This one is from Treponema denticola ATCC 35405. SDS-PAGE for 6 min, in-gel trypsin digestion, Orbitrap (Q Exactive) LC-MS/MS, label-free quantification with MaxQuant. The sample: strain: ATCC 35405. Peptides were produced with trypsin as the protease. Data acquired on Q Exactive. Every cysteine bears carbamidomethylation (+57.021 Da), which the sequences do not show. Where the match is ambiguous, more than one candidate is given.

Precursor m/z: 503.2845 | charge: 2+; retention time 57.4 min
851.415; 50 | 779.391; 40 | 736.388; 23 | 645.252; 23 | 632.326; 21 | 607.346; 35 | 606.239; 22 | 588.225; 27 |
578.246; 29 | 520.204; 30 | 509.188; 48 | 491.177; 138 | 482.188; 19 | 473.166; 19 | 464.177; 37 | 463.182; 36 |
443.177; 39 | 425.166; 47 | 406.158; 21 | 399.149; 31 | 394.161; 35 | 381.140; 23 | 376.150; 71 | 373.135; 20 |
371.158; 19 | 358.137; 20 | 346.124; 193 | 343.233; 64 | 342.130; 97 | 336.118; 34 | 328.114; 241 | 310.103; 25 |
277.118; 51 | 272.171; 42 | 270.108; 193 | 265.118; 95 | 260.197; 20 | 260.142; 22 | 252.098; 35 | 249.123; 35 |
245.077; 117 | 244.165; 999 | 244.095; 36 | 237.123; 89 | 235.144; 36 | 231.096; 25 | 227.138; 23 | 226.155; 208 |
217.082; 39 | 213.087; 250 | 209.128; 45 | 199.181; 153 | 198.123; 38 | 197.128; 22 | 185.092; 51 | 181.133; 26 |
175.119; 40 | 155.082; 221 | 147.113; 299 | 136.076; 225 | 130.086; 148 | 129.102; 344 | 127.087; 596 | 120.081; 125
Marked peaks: y1 = 147.113; y2 = 260.197; y6 = 779.391; b5 = 632.326; y1-H2O = 129.102; y1-NH3 = 130.086; a2 = 199.181; imm(F) = 120.081
Peptide: LIFEENIK [high]
Modifications: none | Molecular formula: C47H76N10O14 | Calculated monoisotopic mass: 1004.5542 Da | Mass error: +0.2 ppm | Explained intensity: 18% | Cleavages seen: 4 of 7 | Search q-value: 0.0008 | From protein: Adenylate/guanylate cyclase catalytic domain protein (TDE_0401, Q73QP2) | Order taken from the database: F3-E5